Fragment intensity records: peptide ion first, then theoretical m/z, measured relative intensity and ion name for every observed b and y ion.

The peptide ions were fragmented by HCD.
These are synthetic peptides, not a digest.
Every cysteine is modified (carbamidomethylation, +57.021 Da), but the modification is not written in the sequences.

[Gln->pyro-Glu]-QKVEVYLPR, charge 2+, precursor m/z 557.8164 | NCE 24
175.119 3 y1
240.134 51 b2
272.172 50 y2
339.203 55 b3
385.256 43 y3
422.234 3 b7^2
438.253 5 y7^2
468.245 32 b4
548.319 100 y4
567.314 46 b5
647.388 44 y5
730.377 12 b6
776.430 41 y6
843.461 12 b7
875.499 23 y7

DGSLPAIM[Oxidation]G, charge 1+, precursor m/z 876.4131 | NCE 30
223.075 16 y2
260.088 12 b3
336.159 25 y3
373.172 4 b4
407.196 2 y4
470.225 2 b5
504.249 100 y5
541.262 8 b6
617.333 3 y6
654.346 3 b7

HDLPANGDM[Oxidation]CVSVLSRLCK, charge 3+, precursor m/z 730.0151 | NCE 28
147.113 13 y1
253.093 67 b2
307.143 13 y2
366.177 53 b3
481.776 13 y8^2
484.201 13 b9^2
534.267 7 b5
663.361 20 y5
684.843 13 y11^2
776.445 27 y6
820.358 13 b8
827.889 7 y14^2
863.408 13 y15^2
875.513 13 y7
911.934 100 y16^2
962.545 67 y8
967.394 13 b9
968.476 47 y17^2
1025.990 27 y18^2
1061.614 7 y9

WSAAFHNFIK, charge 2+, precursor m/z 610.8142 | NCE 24
147.113 41 y1
260.197 14 y2
274.119 39 b2
345.156 17 b3
403.221 6 y6^2
407.265 8 y3
416.193 14 b4
438.740 8 y7^2
474.259 79 y8^2
481.219 7 b8^2
517.775 63 y9^2
521.308 22 y4
537.761 3 b9^2
563.261 5 b5
658.367 42 y5
700.320 10 b6
805.436 58 y6
814.363 5 b7
876.473 60 y7
947.510 100 y8
961.432 15 b8
1034.542 70 y9
1074.516 38 b9

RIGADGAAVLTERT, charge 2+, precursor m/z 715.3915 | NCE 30
120.066 8 y1
276.167 21 y2
356.690 2 b8^2
398.251 6 b4
405.209 2 y3
406.225 4 b9^2
462.767 2 b10^2
506.257 2 y4
513.278 100 b5
619.341 2 y5
641.337 4 b7
655.862 42 b13^2
712.374 11 b8
811.442 16 b9
917.505 71 y9
924.526 13 b10
1025.574 6 b11
1032.532 2 y10
1154.616 12 b12
1160.591 6 y12
1273.675 8 y13

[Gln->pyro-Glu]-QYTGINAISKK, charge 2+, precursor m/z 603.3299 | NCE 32
147.113 34 y1
275.103 10 b2
275.208 17 y2
330.706 2 y6^2
362.240 60 y3
376.150 28 b3
387.248 4 y7^2
415.758 31 y8^2
433.172 51 b4
466.282 46 y9^2
475.324 31 y4
546.256 20 b5
546.361 36 y5
547.814 3 y10^2
660.299 7 b6
660.404 100 y6
731.336 36 b7
773.488 17 y7
830.509 42 y8
931.557 12 y9

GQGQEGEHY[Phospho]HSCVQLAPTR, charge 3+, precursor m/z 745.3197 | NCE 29
175.119 4 y1
186.087 41 b2
243.109 6 b3
371.167 4 b4
373.219 26 y3
444.257 30 y4
557.341 29 y5
602.214 12 b10^2
645.730 11 b11^2
685.399 38 y6
725.746 13 b12^2
774.843 17 y12^2
775.280 11 b13^2
784.468 21 y7
839.309 28 b14^2
867.875 48 y14^2
895.851 11 b15^2
931.370 14 b16^2
932.396 32 y15^2
944.498 15 y8
1024.936 100 y17^2
1031.530 20 y9
1168.589 11 y10

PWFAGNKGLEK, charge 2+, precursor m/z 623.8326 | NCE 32
147.113 11 y1
276.155 5 y2
284.139 88 b2
389.239 2 y3
408.732 1 y8^2
431.208 18 b3
446.261 13 y4
482.267 6 y9^2
502.245 5 b4
574.356 7 y5
575.306 19 y10^2
745.420 27 y7
816.457 52 y8
858.426 1 b8
963.526 100 y9
971.510 3 b9
1100.552 3 b10
1149.605 20 y10

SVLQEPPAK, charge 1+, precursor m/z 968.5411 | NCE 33
187.108 6 b2
218.150 2 y2
300.192 4 b3
315.203 15 y3
412.255 100 y4
428.250 3 b4
541.298 5 y5
557.293 4 b5
669.357 1 y6
782.441 3 y7

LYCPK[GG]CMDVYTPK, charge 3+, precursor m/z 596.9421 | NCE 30
147.113 11 y1
244.166 100 y2
277.155 33 b2
345.213 26 y3
437.185 24 b3
508.277 13 y4
607.345 19 y5
628.294 6 y9^2
676.820 73 y10^2
722.372 30 y6
756.836 25 y11^2
838.367 4 y12^2
853.412 15 y7
1013.443 17 y8
1255.581 2 y9
1352.634 7 y10

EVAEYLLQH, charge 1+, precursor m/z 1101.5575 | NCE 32
156.077 100 y1
229.118 16 b2
284.135 29 y2
300.155 33 b3
397.219 43 y3
429.198 56 b4
510.303 23 y4
592.261 45 b5
673.367 13 y5
705.345 45 b6
818.429 12 b7
873.446 6 y7

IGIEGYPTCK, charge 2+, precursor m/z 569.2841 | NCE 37
147.113 11 y1
171.113 23 b2
284.197 4 b3
307.143 37 y2
408.191 12 y3
505.244 100 y4
668.307 8 y5
725.329 25 y6
854.371 23 y7
967.455 3 y8
1024.477 14 y9